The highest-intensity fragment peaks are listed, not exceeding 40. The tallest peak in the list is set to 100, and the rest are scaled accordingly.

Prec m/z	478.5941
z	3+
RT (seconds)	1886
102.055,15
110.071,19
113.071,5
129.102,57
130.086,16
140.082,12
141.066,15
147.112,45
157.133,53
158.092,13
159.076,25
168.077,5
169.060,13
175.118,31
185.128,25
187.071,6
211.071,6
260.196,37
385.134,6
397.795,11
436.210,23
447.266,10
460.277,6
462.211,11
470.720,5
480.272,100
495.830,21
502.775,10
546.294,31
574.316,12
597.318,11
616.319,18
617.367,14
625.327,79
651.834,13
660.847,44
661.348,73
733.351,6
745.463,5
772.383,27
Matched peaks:
- y1 +R, 175.118
- y4 +SGK, 447.266
- y6 +GL, 617.367
- y7 +K, 745.463
- y10^2 +GSD, 502.775
- y11^2 +S, 546.294
- y13^2 +GT, 625.327
- y14^2 +A, 660.847
- b2 +LA, 185.128
- y1-NH3, 158.092
- y13-H2O^2, 616.319
- y14-H2O^2, 651.834
- a2, 157.133
Best match: LAGTSGSDKGLSGKR, probability 0.99
Modifications: none; Molecular formula: C58H104N20O22; Calculated monoisotopic mass: 1432.7634 Da; Precursor mass error: -2.0 ppm; Bond coverage: 8 of 14

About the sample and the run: Sample source (organism): Homo sapiens. The sample: strain: primary erythroid progenitor (CFU-E) cells; material: whole cell lysate; clinical group: healthy donor; treatment: unstimulated, growth factor deprived; method: label-free LC-MS/MS, Q Exactive. Cleaved with trypsin. How were the ions fragmented? By HCD.